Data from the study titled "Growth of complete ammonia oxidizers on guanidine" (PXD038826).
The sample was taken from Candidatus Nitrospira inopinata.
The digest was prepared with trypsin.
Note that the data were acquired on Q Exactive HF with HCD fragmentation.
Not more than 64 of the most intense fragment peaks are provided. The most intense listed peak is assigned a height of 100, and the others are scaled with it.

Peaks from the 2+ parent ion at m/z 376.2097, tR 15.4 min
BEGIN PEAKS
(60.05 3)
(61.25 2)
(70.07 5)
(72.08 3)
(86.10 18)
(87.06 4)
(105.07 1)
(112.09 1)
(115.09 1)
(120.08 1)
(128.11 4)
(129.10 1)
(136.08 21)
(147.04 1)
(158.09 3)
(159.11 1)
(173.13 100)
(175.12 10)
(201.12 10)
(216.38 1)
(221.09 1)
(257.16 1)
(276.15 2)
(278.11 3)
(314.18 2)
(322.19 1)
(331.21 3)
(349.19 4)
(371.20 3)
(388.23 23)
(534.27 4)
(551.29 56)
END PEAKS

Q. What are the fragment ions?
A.
175.12	y1 +R
331.21	y3 +GV
388.23	y4 +G
551.29	y5 +Y
276.15	y5 2+
201.12	b2 +SI
158.09	y1-NH3
257.16	y2-NH3
314.18	y3-NH3
371.20	y4-NH3
534.27	y5-NH3
60.05	a1
173.13	a2
221.09	int YG
278.11	int YGG
72.08	immonium V
86.10	immonium L/I
112.09	immonium R-NH3
136.08	immonium Y

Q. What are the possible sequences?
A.
#1 SIYGGVR - 0.95

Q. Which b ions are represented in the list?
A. b2.

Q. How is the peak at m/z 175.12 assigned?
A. m/z 175.12, ion y1, the last residue (R), charge 1+.

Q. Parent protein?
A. Putative Vitamin B12 transporter BtuB (NITINOP_2550, A0A0S4L0I7), residues 667 to 673.